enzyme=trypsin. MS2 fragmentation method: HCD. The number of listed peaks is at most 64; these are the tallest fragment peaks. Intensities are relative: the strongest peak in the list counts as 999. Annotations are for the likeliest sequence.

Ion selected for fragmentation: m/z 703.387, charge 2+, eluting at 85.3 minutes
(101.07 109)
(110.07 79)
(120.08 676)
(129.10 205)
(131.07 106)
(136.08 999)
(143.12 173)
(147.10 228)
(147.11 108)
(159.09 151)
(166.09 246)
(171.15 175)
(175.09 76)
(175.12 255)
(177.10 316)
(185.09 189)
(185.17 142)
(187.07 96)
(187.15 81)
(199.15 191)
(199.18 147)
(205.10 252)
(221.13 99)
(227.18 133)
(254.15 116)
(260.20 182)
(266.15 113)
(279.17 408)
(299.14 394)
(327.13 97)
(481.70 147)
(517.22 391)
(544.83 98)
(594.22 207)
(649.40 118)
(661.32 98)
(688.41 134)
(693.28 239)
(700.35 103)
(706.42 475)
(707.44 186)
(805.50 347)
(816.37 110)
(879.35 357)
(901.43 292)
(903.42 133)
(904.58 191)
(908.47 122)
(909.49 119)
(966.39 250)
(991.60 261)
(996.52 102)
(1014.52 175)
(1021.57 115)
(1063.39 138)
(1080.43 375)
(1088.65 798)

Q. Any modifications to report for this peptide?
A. No modifications to list.

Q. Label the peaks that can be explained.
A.
166.09	y1
279.17	y2
706.42	y7
1021.57	y10
199.15	b2
700.35	b7
901.43	b10
1014.52	b11
688.41	y7-H2O
996.52	b11-H2O
171.15	a2
120.08	immonium F

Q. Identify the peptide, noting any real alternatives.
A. VVEGVSESGGIILF (high, 99%)

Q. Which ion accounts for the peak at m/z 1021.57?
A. Peak at m/z 1021.57, assigned y10: the last 10 residues (VSESGGIILF), charge 1+.

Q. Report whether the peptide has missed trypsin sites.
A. It has none.